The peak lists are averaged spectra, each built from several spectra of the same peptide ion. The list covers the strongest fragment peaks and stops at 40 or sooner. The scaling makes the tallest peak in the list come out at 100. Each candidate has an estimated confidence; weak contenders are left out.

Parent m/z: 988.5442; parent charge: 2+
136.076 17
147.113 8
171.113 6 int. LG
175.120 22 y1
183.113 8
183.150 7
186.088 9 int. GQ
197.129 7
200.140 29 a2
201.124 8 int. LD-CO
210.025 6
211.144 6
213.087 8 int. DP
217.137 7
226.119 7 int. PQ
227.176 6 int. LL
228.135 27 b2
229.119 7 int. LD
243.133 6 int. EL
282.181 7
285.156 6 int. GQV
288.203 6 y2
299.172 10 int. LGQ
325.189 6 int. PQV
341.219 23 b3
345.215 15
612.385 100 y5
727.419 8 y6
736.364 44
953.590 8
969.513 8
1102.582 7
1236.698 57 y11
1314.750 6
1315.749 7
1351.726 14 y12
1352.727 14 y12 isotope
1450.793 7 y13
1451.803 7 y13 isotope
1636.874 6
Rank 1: NLLGQVDPGELLDPQVIR [99%]
Residues whose order the peaks leave open: N1-L2, G4-Q5, P8-L12, P14-V16

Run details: Sample source (organism): Escherichia coli. Acquired with HCD fragmentation.